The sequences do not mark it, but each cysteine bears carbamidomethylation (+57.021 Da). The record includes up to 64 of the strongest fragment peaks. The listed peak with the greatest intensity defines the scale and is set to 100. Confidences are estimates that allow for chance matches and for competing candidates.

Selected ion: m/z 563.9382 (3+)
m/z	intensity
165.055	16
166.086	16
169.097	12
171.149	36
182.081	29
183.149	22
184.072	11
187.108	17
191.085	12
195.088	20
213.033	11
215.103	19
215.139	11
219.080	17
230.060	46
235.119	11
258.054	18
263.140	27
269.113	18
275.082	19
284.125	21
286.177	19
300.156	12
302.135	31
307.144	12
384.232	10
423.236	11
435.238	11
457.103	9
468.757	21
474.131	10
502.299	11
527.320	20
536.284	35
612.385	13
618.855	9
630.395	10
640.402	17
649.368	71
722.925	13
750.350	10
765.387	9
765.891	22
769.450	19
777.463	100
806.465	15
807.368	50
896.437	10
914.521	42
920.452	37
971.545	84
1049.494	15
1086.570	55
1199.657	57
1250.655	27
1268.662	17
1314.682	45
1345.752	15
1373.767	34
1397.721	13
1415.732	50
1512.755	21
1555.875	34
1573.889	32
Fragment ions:
166.086  y1
187.108  VD-28 internal
195.088  GH internal
215.103  VD internal
258.054  b2-17
275.082  b2
474.131  b4-17
536.284  y4
649.368  y5
765.387  y13^2+
777.463  y6
914.521  y7
971.545  y8
1086.570  y9
1199.657  y10
1314.682  y11
1397.721  y12-18
1415.732  y12
1512.755  y13-17
Best candidate: CNTDLDGHKIRVDF
Assignment confidence: 99%
Mods: only the fixed ones
Precursor mass error: -0.8 ppm
Cleavages seen: 11 of 13
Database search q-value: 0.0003
Protein match: RRM domain-containing protein (rsp-8, Q9XTZ2)
Position in protein: 138-151
Stretches of unproven order: R11-D13

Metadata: Sample from Caenorhabditis elegans. The sample: strain: syp-4::ha(ie29); gfp::cosa-1(meIs8); genotype: HA-tagged SYP-4, GFP-tagged COSA-1; material: meiotic nuclei from germline; time: young adult (48 hours after L1); medium: peptone-enriched nematode growth medium with E. coli OP50; treatment: bait: anti-HA antibody (SYP-4::HA); extract: anti-HA immunoprecipitation, in-gel digestion. The peptides come from proteins digested with chymotrypsin.